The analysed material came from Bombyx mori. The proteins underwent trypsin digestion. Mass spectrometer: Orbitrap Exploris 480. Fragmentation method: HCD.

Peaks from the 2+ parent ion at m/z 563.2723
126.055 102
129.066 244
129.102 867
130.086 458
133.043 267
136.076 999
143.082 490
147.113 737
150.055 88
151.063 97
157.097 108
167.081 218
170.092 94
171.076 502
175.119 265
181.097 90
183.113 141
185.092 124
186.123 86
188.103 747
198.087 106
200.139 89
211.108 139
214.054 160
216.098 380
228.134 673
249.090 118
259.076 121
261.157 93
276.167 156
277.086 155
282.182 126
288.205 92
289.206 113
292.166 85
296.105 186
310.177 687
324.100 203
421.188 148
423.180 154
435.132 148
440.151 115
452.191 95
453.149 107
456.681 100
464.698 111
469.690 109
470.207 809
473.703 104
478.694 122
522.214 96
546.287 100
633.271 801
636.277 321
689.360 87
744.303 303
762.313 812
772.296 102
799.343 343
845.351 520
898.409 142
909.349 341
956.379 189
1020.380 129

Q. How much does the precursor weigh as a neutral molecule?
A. 1124.530 Da, calculated as (m/z − 1.00728) × 2.

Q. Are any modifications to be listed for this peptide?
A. Yes. Present: carbamidomethylation on C7.

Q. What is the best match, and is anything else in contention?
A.
  LNVYSQC[Carbamidomethyl]NK - 0.99

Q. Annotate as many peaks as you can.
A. y1 +K 147.113 | y2 +N 261.157 | y3 +C[Carbamidomethyl] 421.188 | y5 +SQ 636.277 | y6 +Y 799.343 | y7 +V 898.409 | b2 +LN 228.134 | y1-H2O 129.102 | y1-NH3 130.086 | b2-NH3 211.108 | b3-NH3 310.177 | a2 200.139 | imm(C(cam)) 133.043 | imm(Y) 136.076
Another precursor seems to contribute: NTM[Oxidation]EYC[Carbamidomethyl]YK (2+, m/z 562.72): b2 216.098 | y3 470.207 | y4 633.271 | y5 762.313 | y6 909.349